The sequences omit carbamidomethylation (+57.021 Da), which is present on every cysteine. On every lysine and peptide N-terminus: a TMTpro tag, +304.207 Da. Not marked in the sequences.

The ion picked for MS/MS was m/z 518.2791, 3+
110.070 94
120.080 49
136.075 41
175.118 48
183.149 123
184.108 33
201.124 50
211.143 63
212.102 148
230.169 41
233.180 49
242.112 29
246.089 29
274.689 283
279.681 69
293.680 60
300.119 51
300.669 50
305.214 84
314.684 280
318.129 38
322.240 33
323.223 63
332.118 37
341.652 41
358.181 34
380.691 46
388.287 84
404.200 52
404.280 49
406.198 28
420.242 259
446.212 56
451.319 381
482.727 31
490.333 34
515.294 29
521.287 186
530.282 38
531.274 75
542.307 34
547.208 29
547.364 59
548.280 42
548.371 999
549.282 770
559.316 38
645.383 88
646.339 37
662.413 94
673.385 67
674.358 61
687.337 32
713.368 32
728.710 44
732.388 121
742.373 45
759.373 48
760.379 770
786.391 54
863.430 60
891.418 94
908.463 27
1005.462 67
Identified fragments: 451.319 is y1 +K, 548.371 is y2 +P, 274.689 is y2^2+, 662.413 is y3 +N, 420.242 is b1 +D, 549.282 is b2 +E, 646.339 is b3 +P, 760.379 is b4 +N, 891.418 is b5 +M, 1005.462 is b6 +N, 645.383 is y3-NH3, 531.274 is b2-H2O, 742.373 is b4-H2O, 521.287 is a2, 732.388 is a4, 863.430 is a5, 184.108 is internal PN-CO, 212.102 is internal PN, 246.089 is internal NM, 305.214 is tag ion
Proposed sequence: DEPNMNPK
Est. probability: 99%
Mods: only the fixed ones
Elemental formula: C54[13C]14H111N13[15N]4O21S
Calculated mass: 1551.8212 Da
Error: -3.7 ppm
Matched intensity: 66%
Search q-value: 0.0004
Measured neutral mass: 1551.815 Da
Order taken from the database: none

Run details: Organism of origin: Homo sapiens. Sample conditions: run type: fraction series; material: spinal cord tissue; extract: high-pH reversed-phase peptide fraction; fraction: 56. enzyme=trypsin. Instrument: Orbitrap Astral (fragmentation by HCD).